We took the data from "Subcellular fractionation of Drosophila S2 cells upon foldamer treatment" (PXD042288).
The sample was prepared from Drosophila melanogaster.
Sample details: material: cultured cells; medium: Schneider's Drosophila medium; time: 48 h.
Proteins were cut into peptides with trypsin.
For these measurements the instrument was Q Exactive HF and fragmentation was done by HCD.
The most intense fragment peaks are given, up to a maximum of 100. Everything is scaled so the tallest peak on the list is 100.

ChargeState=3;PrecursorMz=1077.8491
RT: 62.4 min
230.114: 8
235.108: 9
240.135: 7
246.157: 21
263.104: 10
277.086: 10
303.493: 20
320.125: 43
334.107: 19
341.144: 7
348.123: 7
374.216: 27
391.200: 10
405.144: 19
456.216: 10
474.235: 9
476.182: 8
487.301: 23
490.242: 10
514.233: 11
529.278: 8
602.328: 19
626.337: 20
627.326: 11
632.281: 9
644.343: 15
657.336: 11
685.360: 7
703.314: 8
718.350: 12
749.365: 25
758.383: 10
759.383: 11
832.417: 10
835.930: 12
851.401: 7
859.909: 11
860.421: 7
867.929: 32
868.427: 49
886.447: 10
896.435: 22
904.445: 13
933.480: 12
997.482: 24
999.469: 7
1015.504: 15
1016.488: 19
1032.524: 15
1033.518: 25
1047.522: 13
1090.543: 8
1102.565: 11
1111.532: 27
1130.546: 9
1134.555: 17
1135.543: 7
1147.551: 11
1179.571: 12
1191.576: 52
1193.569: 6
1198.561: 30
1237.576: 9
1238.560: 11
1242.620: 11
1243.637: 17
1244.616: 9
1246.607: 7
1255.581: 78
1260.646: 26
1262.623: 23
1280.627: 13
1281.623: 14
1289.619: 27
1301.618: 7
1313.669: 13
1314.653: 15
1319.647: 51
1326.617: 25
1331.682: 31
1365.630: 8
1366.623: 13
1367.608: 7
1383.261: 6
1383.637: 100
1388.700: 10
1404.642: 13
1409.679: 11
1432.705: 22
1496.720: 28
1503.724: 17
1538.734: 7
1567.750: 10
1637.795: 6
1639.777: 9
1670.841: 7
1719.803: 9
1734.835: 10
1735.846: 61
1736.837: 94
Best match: QTPFGLNQFGGLAGM(ox)EALGAGSNTFM(ox)DLQAR, high, 99%
Mods: oxidation on M15 and oxidation on M26
Elemental formula: C139H215N39O46S2
Intensity explained: 60%
Backbone bonds with an ion: 25 of 30
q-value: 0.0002
Source protein: Ubiquilin-like protein (Ubqn, Q9VWD9)
Observed mass: 3230.525 Da
Residues whose order the peaks leave open: Q1-T2, P3-F4, G5-L6, M15-E16, A30-R31
Interpreted peaks: 246.157 [y2], 374.216 [y3], 487.301 [y4], 602.328 [y5], 749.365 [y6], 896.435 [y7], 997.482 [y8], 1111.532 [y9], 1198.561 [y10], 1255.581 [y11], 1326.617 [y12], 1383.637 [y13], 1496.720 [y14], 1567.750 [y15], 1237.576 [y24(2+)], 230.114 [b2], 474.235 [b4], 644.343 [b6], 758.383 [b7], 886.447 [b8], 1033.518 [b9], 1090.543 [b10], 1147.551 [b11], 1260.646 [b12], 1331.682 [b13], 1388.700 [b14], 933.480 [y8-CH4SO], 490.242 [y8-H2O(2+)], 1047.522 [y9-CH4SO], 1134.555 [y10-CH4SO], 1191.576 [y11-CH4SO], 1238.560 [y11-NH3], 1262.623 [y12-CH4SO], 1319.647 [y13-CH4SO], 1365.630 [y13-H2O], 1366.623 [y13-NH3], 514.233 [b5-NH3], 626.337 [b6-H2O], 868.427 [b8-H2O], 1015.504 [b9-H2O], 1016.488 [b9-NH3], 1130.546 [b11-NH3], 1242.620 [b12-H2O], 1313.669 [b13-H2O], 1314.653 [b13-NH3], 277.086 [internal M(ox)E], 334.107 [internal GM(ox)E], 348.123 [internal M(ox)EA], 405.144 [internal AGM(ox)E], 529.278 [internal PFGLN], 657.336 [internal PFGLNQ]